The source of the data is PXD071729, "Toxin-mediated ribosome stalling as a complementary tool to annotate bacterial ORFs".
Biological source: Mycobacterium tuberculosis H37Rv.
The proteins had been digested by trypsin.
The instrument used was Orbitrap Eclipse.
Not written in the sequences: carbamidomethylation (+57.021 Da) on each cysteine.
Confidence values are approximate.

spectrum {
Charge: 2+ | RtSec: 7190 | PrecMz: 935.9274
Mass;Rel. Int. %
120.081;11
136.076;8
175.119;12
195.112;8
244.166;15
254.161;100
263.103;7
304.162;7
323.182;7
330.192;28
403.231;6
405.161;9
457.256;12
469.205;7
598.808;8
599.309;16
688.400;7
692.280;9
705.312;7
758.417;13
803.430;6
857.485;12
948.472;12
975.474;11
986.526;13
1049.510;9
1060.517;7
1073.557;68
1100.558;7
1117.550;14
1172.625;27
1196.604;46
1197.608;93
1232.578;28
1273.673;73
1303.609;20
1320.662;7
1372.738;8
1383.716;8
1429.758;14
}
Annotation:
175.12 y1 +R
688.40 y6
803.43 y7 +D
1060.52 y10 +GAE
1117.55 y11 +G
1232.58 y12 +D
1303.61 y13 +A
120.08 immonium F
136.08 immonium Y
Sequence: AAFDYADGGAEDELSIAR - 0.90
Elemental formula: C80H119N21O31 | Calculated mass: 1869.8381 Da | Precursor mass error: +1.2 ppm | Bonds covered: 7 of 17 | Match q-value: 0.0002 | Species: Mycobacterium tuberculosis | Precursor neutral mass: 1869.840 Da
Probable co-eluting peptide: IANGSGVTVSEVNQLVER/2 at m/z 936.49, with y2 304.16, y3 403.23, y6 758.42, y7 857.49, y8 986.53, y9 1073.56, y10 1172.63, y11 1273.67, y12 1372.74, y13 1429.76